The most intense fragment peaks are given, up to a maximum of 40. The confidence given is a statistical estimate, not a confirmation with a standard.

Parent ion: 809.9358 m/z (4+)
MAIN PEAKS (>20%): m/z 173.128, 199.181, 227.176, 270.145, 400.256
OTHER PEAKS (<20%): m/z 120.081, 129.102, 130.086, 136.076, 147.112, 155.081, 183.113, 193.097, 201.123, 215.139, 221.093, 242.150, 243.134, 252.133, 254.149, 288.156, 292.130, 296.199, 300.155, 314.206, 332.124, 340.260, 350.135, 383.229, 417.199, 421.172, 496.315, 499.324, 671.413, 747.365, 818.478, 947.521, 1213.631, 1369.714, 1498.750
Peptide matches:
#1 ILLSSLEGYAINTIHIEGVEHEFATVPGVK: 90%
Backbone bonds with an ion: 11 of 29
Residues the ladder does not order: S4-I16, G18-V19, E20-H21, A24-T25, P27-V29
Interpreted peaks: 147.112 = y1, 400.256 = y4, 499.324 = y5, 671.413 = y7, 818.478 = y8, 947.521 = y9, 1213.631 = y11, 1369.714 = y13, 1498.750 = y14, 227.176 = b2, 340.260 = b3, 129.102 = y1-H2O, 130.086 = y1-NH3, 383.229 = y4-NH3, 496.315 = b5-H2O, 199.181 = a2, 155.081 = internal PG, 173.128 = internal LS-CO, 183.113 = internal LS-H2O, 193.097 = internal GY-CO, 201.123 = internal LS, 215.139 = internal TI, 221.093 = internal GY, 243.134 = internal LE, 254.149 = internal VPG, 270.145 = internal LSS-H2O, 288.156 = internal LSS, 292.130 = internal GYA, 296.199 = internal LLS-H2O, 300.155 = internal LEG, 314.206 = internal LLS, 332.124 = internal EGY-H2O, 350.135 = internal EGY, 417.199 = internal SSLE, 421.172 = internal EGYA, 120.081 = imm. F, 136.076 = imm. Y

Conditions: The proteins underwent trypsin digestion. Precursors were fragmented using HCD; instrument: Q Exactive HF.